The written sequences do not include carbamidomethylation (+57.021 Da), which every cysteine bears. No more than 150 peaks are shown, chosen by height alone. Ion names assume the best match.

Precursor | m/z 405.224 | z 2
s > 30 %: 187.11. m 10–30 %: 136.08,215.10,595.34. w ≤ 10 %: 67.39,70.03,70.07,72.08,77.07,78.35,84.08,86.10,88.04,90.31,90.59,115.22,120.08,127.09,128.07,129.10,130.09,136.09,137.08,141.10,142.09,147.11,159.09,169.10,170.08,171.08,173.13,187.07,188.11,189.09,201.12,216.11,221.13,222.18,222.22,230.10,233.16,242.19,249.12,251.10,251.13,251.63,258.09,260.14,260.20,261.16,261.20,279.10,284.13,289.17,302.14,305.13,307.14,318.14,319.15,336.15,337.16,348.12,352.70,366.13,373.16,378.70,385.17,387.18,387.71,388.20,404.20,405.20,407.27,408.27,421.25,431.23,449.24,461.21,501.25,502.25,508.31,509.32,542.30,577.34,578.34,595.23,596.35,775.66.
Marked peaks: 72.08 is V immonium | 84.08 is K-NH3 immonium | 86.10 is L/I immonium | 88.04 is a1 | 120.08 is F immonium | 129.10 is y1-H2O | 130.09 is y1-NH3 | 147.11 is y1 | 171.08 is internal ST-H2O | 187.11 is a2 | 188.11 is a2 isotope | 189.09 is internal ST | 215.10 is b2 | 216.11 is b2 isotope | 221.13 is internal TF-CO | 233.16 is internal FL-CO | 242.19 is y2-H2O | 249.12 is internal TF | 260.20 is y2 | 261.16 is internal FL | 261.20 is y2 isotope | 284.13 is b3-H2O | 289.17 is y5-H2O^2 | 302.14 is b3 | 318.14 is internal STF-H2O | 319.15 is internal STF-H2O isotope | 336.15 is internal STF | 337.16 is internal STF isotope | 385.17 is b4-H2O | 407.27 is y3 | 408.27 is y3 isotope | 449.24 is internal STFL | 508.31 is y4 | 509.32 is y4 isotope | 577.34 is y5-H2O | 578.34 is y5-H2O isotope | 595.34 is y5 | 596.35 is y5 isotope
Peptide: DVSTFLK (prob. 99%)
Monoisotopic mass: 808.4331 Da; Intensity explained: 79%; Bonds covered: 5 of 6; From protein: Cytochrome c1, heme protein, mitochondrial (PSYICH_LOCUS10182, A0A9P0D3K0); Position in protein: 250-256; Species: Psylliodes chrysocephalus; Residues whose order the peaks leave open: D1-V2

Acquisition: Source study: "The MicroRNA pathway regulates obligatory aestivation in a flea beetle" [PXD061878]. Source species: Psylliodes chrysocephalus. Sample details: material: whole body, adult females (pool of 4). Protease used: trypsin. Acquisition details: instrument Q Exactive, fragmentation HCD.